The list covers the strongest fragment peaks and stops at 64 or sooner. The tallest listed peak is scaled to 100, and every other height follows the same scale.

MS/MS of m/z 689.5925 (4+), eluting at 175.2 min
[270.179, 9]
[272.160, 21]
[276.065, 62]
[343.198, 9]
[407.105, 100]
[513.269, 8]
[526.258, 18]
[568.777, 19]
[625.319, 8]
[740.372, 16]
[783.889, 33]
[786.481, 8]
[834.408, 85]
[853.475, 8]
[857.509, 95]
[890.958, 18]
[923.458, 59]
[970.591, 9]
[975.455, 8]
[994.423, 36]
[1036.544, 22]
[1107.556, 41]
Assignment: GVEKQNSTMITSVMLGEFRDNAATR
Confidence in the match: 90%
Formula: C114H191N35O40S2
Precursor error: -0.7 ppm
Share of listed intensity explained: 27%
From protein: GTP cyclohydrolase 1 1 (folE1, Q88LV4)
Position in protein: 158-182
Fragment ions: 568.777 (y10^2+), 625.319 (y11^2+), 740.372 (y13^2+), 783.889 (y14^2+), 834.408 (y15^2+), 890.958 (y16^2+), 975.455 (b9)

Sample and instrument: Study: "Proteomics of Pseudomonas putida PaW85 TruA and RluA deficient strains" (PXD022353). Sample origin: Pseudomonas putida KT2440. Experimental condition: strain: PaW85 (KT2440 isogenic); material: whole cells; genotype: rluA deletion; medium: M9 glucose + casamino acids; time: mid-log phase. Digestion enzyme: trypsin. Acquisition instrument: LTQ Orbitrap XL.